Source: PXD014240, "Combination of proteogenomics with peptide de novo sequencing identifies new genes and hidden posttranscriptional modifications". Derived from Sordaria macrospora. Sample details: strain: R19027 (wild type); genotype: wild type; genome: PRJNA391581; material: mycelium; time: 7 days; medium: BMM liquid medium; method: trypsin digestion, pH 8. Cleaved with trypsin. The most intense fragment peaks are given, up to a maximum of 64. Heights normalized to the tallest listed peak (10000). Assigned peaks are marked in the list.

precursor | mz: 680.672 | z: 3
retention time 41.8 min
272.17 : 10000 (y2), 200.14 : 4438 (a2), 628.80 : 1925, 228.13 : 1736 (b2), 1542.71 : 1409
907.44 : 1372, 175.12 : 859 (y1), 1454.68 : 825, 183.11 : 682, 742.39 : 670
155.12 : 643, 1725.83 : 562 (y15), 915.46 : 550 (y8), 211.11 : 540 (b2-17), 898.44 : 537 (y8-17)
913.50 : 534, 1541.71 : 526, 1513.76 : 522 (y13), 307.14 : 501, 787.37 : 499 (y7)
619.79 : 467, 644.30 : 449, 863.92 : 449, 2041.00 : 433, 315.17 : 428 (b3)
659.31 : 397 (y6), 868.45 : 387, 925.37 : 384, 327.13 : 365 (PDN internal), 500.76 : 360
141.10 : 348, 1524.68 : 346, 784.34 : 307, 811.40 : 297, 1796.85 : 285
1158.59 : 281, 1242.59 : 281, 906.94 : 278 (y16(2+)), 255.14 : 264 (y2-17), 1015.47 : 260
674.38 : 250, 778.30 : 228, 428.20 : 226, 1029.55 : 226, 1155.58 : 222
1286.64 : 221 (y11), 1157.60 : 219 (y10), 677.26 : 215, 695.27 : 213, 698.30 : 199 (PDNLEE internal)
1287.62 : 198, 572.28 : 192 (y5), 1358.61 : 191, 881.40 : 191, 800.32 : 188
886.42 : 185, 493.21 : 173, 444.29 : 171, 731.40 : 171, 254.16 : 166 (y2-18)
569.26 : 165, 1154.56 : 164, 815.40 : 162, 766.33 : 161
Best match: NISPDNLEELKQSANDPR
Conf.: 99%
Modified residues: none | Intensity explained: 56% | Bond coverage: 11 of 17 | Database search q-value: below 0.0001 | Protein match: AMP-dependent synthetase/ligase domain-containing protein (SMACR_02381, A0A8S8ZQL4) | Location: 611-628 | Precursor neutral mass: 2038.994 Da